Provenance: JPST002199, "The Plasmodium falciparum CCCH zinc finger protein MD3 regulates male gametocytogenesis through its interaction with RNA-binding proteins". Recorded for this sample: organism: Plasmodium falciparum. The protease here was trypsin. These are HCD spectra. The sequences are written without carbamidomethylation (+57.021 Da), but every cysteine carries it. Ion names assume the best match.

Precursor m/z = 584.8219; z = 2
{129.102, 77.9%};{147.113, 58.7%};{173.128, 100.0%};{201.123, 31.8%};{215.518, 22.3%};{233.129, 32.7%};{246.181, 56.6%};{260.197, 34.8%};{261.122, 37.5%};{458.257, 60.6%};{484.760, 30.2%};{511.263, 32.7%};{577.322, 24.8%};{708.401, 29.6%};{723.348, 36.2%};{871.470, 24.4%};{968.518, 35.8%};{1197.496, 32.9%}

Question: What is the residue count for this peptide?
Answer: A total of 10 residues.

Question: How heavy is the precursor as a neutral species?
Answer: 1167.629 Da; that is (m/z − 1.00728) times 2.

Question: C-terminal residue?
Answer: Lysine, i.e. K.

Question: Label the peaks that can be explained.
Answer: 147.113 -> y1, 246.181 -> y2, 458.257 -> y4, 708.401 -> y6, 871.470 -> y7, 968.518 -> y8, 484.760 -> y8++, 201.123 -> b2, 129.102 -> y1-H2O, 173.128 -> a2, 233.129 -> internal-PY-CO, 261.122 -> internal-PY, 511.263 -> internal-PYIH, 723.348 -> internal-PYIHPD

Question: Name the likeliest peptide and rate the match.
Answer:
  SIPYIHPDVK 99%

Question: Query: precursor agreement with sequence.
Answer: Taking 584.8217 as the calculated m/z, the error equals +0.4 ppm.

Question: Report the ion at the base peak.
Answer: Ion a2 is the peak at m/z 173.128: the first 2 residues (SI), charge 1+, minus CO.

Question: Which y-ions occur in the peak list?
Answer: y1, y2, y4, y6, y7 and y8.

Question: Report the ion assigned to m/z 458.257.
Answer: m/z 458.257 represents y4, namely the last 4 residues (PDVK), charge 1+.